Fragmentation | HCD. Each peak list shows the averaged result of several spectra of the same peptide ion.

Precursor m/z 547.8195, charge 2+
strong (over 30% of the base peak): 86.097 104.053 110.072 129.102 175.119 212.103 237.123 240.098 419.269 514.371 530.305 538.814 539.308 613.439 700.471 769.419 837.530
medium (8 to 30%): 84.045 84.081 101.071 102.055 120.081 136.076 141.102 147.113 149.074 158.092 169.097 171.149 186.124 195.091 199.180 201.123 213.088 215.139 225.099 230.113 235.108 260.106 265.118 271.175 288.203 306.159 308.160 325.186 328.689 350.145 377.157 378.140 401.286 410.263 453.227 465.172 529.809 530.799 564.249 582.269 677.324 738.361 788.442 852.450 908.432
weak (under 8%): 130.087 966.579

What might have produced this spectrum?
QEHSVILIR
Confidence: high, 99%

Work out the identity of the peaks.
[(84.045, "imm. E-H2O"), (86.097, "imm. L/I"), (101.071, "a1+"), (102.055, "imm. E"), (110.072, "imm. H"), (158.092, "y1-NH3+"), (175.119, "y1+"), (225.099, "HS internal"), (230.113, "a2+"), (240.098, "b2-H2O+"), (271.175, "y2-NH3+"), (288.203, "y2+"), (377.157, "b3-H2O+"), (378.140, "b3-NH3+"), (401.286, "y3+"), (410.263, "y7-H2O++"), (419.269, "y7++"), (465.172, "b4-NH3+"), (514.371, "y4+"), (538.814, "prec-H2O++"), (539.308, "prec-NH3++"), (613.439, "y5+"), (677.324, "b6-NH3+"), (700.471, "y6+"), (837.530, "y7+"), (966.579, "y8+")]

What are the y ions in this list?
y1, y2, y3, y4, y5, y6, y7 and y8.

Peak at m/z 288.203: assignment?
The annotation at m/z 288.203 is y2+, which stands for the last 2 residues (IR), charge 1+.

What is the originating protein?
Small ribosomal subunit protein uS12 (rpsL, P0A7S3), residues 75 to 83.